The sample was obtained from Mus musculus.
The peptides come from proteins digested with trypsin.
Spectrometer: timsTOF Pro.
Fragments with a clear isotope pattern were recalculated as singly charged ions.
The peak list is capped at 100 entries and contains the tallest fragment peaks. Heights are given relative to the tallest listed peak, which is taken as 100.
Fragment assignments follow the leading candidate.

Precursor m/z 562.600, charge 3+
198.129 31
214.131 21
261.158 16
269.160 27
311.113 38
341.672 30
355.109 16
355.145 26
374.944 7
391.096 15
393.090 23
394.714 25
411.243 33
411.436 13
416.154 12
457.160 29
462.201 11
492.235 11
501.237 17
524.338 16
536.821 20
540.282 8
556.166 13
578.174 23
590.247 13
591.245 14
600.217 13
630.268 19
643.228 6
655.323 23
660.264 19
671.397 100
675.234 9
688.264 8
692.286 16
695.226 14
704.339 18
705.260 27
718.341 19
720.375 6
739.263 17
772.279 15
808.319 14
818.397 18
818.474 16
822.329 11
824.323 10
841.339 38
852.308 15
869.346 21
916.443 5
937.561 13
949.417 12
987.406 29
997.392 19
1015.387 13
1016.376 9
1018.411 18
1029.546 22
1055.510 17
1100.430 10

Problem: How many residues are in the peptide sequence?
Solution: Its length is 12 residues.

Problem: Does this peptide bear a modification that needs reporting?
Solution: Yes. Present: carbamidomethylation on C3.

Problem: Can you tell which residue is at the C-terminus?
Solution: Arginine (R).

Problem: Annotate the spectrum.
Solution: y3 411.24, y4 524.34, y5 671.40, y6 818.47, b4 590.25, b5 705.26, b7 1015.39, b7-H2O 997.39, a7 987.41

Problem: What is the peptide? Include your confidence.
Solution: KWC(+57.02)DDYFFIVHR
How sure: 0.99
Next best: none close

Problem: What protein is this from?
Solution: Oxygen-dependent coproporphyrinogen-III oxidase, mitochondrial (Cpox, P36552), residues 306 to 317.

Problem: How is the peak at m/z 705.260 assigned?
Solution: m/z: 705.260 | Ion: b5 | Description: the first 5 residues (KWCDD), charge 1+

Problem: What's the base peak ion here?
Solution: m/z 671.397 = y5; the last 5 residues (FIVHR), charge 1+.

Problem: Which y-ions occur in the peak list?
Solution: y3, y4, y5 and y6.